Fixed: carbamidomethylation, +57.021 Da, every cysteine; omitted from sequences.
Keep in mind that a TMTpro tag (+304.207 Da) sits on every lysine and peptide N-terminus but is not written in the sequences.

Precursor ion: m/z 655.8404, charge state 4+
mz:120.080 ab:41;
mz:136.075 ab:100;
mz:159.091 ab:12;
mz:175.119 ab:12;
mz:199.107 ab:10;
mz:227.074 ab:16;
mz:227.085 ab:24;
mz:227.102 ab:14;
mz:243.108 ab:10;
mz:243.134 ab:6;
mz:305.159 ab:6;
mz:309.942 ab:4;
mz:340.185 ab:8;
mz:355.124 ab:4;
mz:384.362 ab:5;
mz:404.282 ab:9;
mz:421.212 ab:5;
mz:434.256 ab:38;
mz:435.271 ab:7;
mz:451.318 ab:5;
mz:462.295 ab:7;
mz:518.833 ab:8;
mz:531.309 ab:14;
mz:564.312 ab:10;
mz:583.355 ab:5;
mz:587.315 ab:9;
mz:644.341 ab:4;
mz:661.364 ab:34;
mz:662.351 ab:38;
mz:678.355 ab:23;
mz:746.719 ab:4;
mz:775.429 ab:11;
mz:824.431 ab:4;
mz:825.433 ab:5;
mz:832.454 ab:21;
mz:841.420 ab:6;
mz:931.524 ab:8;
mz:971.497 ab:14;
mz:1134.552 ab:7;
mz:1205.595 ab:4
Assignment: EPMIGVNQELAYFYPELFR, very high, 99%
Mods: only the fixed ones
Elemental formula: C117[13C]7H183N25[15N]2O33S
Error: -1.6 ppm
Explained intensity: 74%
Bonds covered: 14 of 18
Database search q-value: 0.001
Protein match: Alpha-S1-casein (CSN1S1, P02662)
Taxon: Bos taurus
Order taken from the database: N7-L10, L17-F18
Labelled peaks:
mz:120.080 ab:41 <Imm-F>;
mz:136.075 ab:100 <Imm-Y>;
mz:159.091 ab:12 <n/a>;
mz:175.119 ab:12 <y1>;
mz:199.107 ab:10 <PE-CO internal>;
mz:227.074 ab:16 <n/a>;
mz:227.085 ab:24 <n/a>;
mz:227.102 ab:14 <PE internal>;
mz:243.108 ab:10 <NQ internal>;
mz:243.134 ab:6 <EL internal>;
mz:305.159 ab:6 <y2-NH3>;
mz:309.942 ab:4 <n/a>;
mz:340.185 ab:8 <PEL internal>;
mz:355.124 ab:4 <n/a>;
mz:384.362 ab:5 <n/a>;
mz:404.282 ab:9 <n/a>;
mz:421.212 ab:5 <n/a>;
mz:434.256 ab:38 <b1>;
mz:435.271 ab:7 <y3>;
mz:451.318 ab:5 <n/a>;
mz:462.295 ab:7 <n/a>;
mz:518.833 ab:8 <n/a>;
mz:531.309 ab:14 <b2>;
mz:564.312 ab:10 <y4>;
mz:583.355 ab:5 <n/a>;
mz:587.315 ab:9 <n/a>;
mz:644.341 ab:4 <b3-H2O>;
mz:661.364 ab:34 <y5>;
mz:662.351 ab:38 <b3>;
mz:678.355 ab:23 <n/a>;
mz:746.719 ab:4 <n/a>;
mz:775.429 ab:11 <b4>;
mz:824.431 ab:4 <y6>;
mz:825.433 ab:5 <n/a>;
mz:832.454 ab:21 <b5>;
mz:841.420 ab:6 <n/a>;
mz:931.524 ab:8 <b6>;
mz:971.497 ab:14 <y7>;
mz:1134.552 ab:7 <y8>;
mz:1205.595 ab:4 <y9>

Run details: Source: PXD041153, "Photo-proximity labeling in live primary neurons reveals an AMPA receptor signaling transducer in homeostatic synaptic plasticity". Organism(s): Rattus norvegicus. Recorded for this sample: material: primary neurons. Peptides were produced with trypsin as the protease. The instrument was Orbitrap Exploris 480. Multiply charged fragments may be listed at their singly charged m/z, since the data were charge-deconvoluted.